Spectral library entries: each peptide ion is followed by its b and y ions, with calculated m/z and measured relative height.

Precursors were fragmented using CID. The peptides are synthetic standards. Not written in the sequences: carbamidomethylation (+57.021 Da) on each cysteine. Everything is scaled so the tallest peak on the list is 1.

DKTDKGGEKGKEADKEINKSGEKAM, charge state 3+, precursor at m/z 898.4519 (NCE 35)
```
    345.177   0.02 b(3)
    349.190   0.05 y(3)
    460.204   0.45 b(4)
    508.754   0.02 b(10)^2
    535.254   0.11 y(5)
    572.801   0.07 b(11)^2
    588.299   0.36 b(5)
    617.827   0.15 y(11)^2
    622.286   0.22 y(6)
    637.323   0.05 b(12)^2
    645.320   0.07 b(6)
    672.841   0.20 b(13)^2
    710.859   0.20 y(13)^2
    730.355   0.45 b(14)^2
    750.381   0.09 y(7)
    794.402   0.47 b(15)^2
    831.384   0.07 b(8)
    839.427   0.07 y(15)^2
    858.924   0.33 b(16)^2
    864.424   0.31 y(8)
    867.938   0.13 y(16)^2
    915.466   0.22 b(17)^2
    931.986   0.25 y(17)^2
    959.479   0.20 b(9)
    972.487   0.11 b(18)^2
    977.508   0.24 y(9)
    1016.501   0.04 b(10)
    1025.018   0.20 y(19)^2
    1036.535   0.31 b(19)^2
    1106.551   0.24 y(10)
    1108.561   0.18 b(21)^2
    1117.576   1.00 y(21)^2
    1173.083   0.31 b(22)^2
    1175.089   0.33 y(22)^2
    1225.613   0.44 y(23)^2
    1234.646   0.33 y(11)
    1237.130   0.04 b(23)^2
    1272.649   0.09 b(24)^2
    1273.638   0.13 b(12)
    1344.675   0.04 b(13)
    1420.710   0.11 y(13)
    1459.702   0.18 b(14)
    1549.753   0.02 y(14)
```

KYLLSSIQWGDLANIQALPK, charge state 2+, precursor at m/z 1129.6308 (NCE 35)
```
    357.250   0.06 y(3)
    405.250   0.05 b(3)
    428.287   0.09 y(4)
    518.334   0.14 b(4)
    541.814   0.03 y(10)^2
    556.345   0.15 y(5)
    570.325   0.03 y(11)^2
    588.824   0.03 b(10)^2
    605.366   0.09 b(5)
    646.338   0.02 b(11)^2
    669.429   0.10 y(6)
    692.398   0.12 b(6)
    702.880   0.02 b(12)^2
    727.394   0.01 y(13)^2
    738.398   0.03 b(13)^2
    783.472   0.27 y(7)
    795.420   0.03 b(14)^2
    805.482   0.43 b(7)
    827.452   0.01 y(15)^2
    851.962   0.06 b(15)^2
    854.509   0.25 y(8)
    870.968   0.04 y(16)^2
    915.991   0.13 b(16)^2
    927.510   0.08 y(17)^2
    933.540   0.55 b(8)
    951.510   0.20 b(17)^2
    967.594   0.60 y(9)
    984.052   0.05 y(18)^2
    1008.052   0.07 b(18)^2
    1056.578   0.07 b(19)^2
    1065.583   0.17 y(19)^2
    1082.620   0.33 y(10)
    1119.620   0.34 b(9)
    1139.642   0.53 y(11)
    1176.641   0.11 b(10)
    1291.668   0.47 b(11)
    1325.721   1.00 y(12)
    1404.752   0.23 b(12)
    1453.780   0.69 y(13)
    1475.789   0.26 b(13)
    1566.864   0.25 y(14)
    1589.832   0.09 b(14)
    1653.896   0.27 y(15)
    1702.916   0.21 b(15)
    1740.928   0.36 y(16)
    1830.975   0.10 b(16)
    1854.012   0.11 y(17)
    1902.012   0.13 b(17)
    1967.096   0.03 y(18)
```

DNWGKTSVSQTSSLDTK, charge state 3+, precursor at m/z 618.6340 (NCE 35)
```
    230.077   0.20 b(2)
    248.160   0.23 y(2)
    363.187   0.14 y(3)
    376.195   0.06 y(7)^2
    416.156   0.20 b(3)
    440.225   0.09 y(8)^2
    444.714   0.17 b(8)^2
    473.178   0.09 b(4)
    476.271   0.17 y(4)
    483.741   0.29 y(9)^2
    488.230   0.17 b(9)^2
    533.275   0.06 y(10)^2
    552.259   0.29 b(10)^2
    563.304   0.34 y(5)
    576.791   0.11 y(11)^2
    601.273   0.74 b(5)
    602.783   0.60 b(11)^2
    646.299   0.09 b(12)^2
    650.336   0.63 y(6)
    689.815   0.06 b(13)^2
    691.362   0.09 y(13)^2
    702.321   0.09 b(6)
    719.873   0.94 y(14)^2
    746.357   0.06 b(14)^2
    751.383   0.66 y(7)
    789.353   0.14 b(7)
    803.871   0.74 b(15)^2
    812.912   1.00 y(15)^2
    854.395   0.14 b(16)^2
    879.442   0.14 y(8)
    888.421   0.29 b(8)
    966.474   0.14 y(9)
    975.453   0.11 b(9)
    1103.512   0.03 b(10)
```

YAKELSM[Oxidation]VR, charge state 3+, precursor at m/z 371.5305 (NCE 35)
```
    175.119   0.05 y(1)
    211.115   0.03 y(3)^2
    235.108   0.21 b(2)
    254.631   0.19 y(4)^2
    274.187   0.17 y(2)
    303.168   0.08 b(5)^2
    311.173   0.03 y(5)^2
    346.684   0.07 b(6)^2
    363.203   0.02 b(3)
    420.202   0.03 b(7)^2
    421.223   0.28 y(3)
    439.742   0.89 y(7)^2
    475.260   1.00 y(8)^2
    492.245   0.05 b(4)
    508.255   0.25 y(4)
    605.329   0.06 b(5)
    621.339   0.03 y(5)
    692.361   0.02 b(6)
    750.381   0.07 y(6)
```

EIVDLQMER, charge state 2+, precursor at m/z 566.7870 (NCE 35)
```
    175.119   0.10 y(1)
    243.134   0.12 b(2)
    304.162   0.20 y(2)
    338.676   0.02 y(5)^2
    342.202   0.04 b(3)
    396.189   0.03 y(6)^2
    435.202   0.69 y(3)
    445.724   0.53 y(7)^2
    457.229   0.08 b(4)
    502.266   0.05 y(8)^2
    676.345   0.29 y(5)
    698.372   0.10 b(6)
    791.372   1.00 y(6)
    829.412   0.04 b(7)
    890.440   0.43 y(7)
    958.455   0.05 b(8)
```

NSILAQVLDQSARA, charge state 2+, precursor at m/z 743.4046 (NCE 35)
```
    246.156   0.06 y(2)
    315.166   0.11 b(3)
    317.193   0.06 y(3)
    404.225   0.15 y(4)
    428.250   0.05 b(4)
    499.287   0.05 b(5)
    532.284   0.10 y(5)
    586.325   0.02 y(11)^2
    627.346   0.05 b(6)
    642.867   0.12 y(12)^2
    647.311   0.33 y(6)
    686.383   0.02 y(13)^2
    698.881   1.00 b(13)^2
    726.414   0.15 b(7)
    760.395   0.28 y(7)
    839.499   0.17 b(8)
    859.463   0.16 y(8)
    954.525   0.09 b(9)
    987.522   0.17 y(9)
    1058.559   0.20 y(10)
    1082.584   0.16 b(10)
    1169.616   0.09 b(11)
    1171.643   0.15 y(11)
    1240.653   0.06 b(12)
    1284.727   0.01 y(12)
```

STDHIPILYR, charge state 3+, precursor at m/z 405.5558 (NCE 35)
```
    175.119   0.03 y(1)
    189.087   0.06 b(2)
    226.137   0.08 y(3)^2
    277.632   0.05 b(5)^2
    326.158   0.19 b(6)^2
    331.205   1.00 y(5)^2
    338.182   0.36 y(2)
    382.701   0.28 b(7)^2
    387.747   0.05 y(6)^2
    439.243   0.16 b(8)^2
    441.173   0.06 b(4)
    451.266   0.85 y(3)
    456.277   0.02 y(7)^2
    513.790   0.32 y(8)^2
    520.774   0.01 b(9)^2
    554.257   0.23 b(5)
    564.350   0.17 y(4)
    651.310   0.07 b(6)
    661.403   0.16 y(5)
    764.394   0.10 b(7)
```

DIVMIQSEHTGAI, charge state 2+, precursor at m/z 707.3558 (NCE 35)
```
    229.118   0.04 b(2)
    328.187   0.09 b(3)
    361.208   0.05 y(4)
    459.227   0.11 b(4)
    498.267   0.06 y(5)
    527.255   0.03 b(9)^2
    543.766   0.04 y(10)^2
    572.311   0.17 b(5)
    577.779   0.03 b(10)^2
    593.300   0.08 y(11)^2
    606.290   0.17 b(11)^2
    627.310   0.11 y(6)
    641.808   1.00 b(12)^2
    649.842   0.03 y(12)^2
    714.342   0.12 y(7)
    787.402   0.04 b(7)
    842.400   0.16 y(8)
    916.444   0.04 b(8)
    955.484   0.14 y(9)
    1053.503   0.14 b(9)
    1086.525   0.10 y(10)
    1154.551   0.03 b(10)
    1185.593   0.02 y(11)
    1211.573   0.10 b(11)
    1282.610   0.12 b(12)
```

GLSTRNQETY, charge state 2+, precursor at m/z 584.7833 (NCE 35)
```
    171.113   0.02 b(2)
    182.081   0.07 y(1)
    258.145   0.05 b(3)
    283.129   0.30 y(2)
    315.172   0.42 b(6)^2
    412.171   0.07 y(3)
    443.723   0.14 b(8)^2
    456.215   0.07 y(7)^2
    494.246   1.00 b(9)^2
    499.731   0.33 y(8)^2
    515.294   0.21 b(5)
    540.230   0.12 y(4)
    556.273   0.14 y(9)^2
    629.337   0.11 b(6)
    654.273   0.12 y(5)
    757.395   0.23 b(7)
    810.374   0.05 y(6)
    886.438   0.58 b(8)
    911.422   0.05 y(7)
    987.485   0.25 b(9)
    998.454   0.16 y(8)
```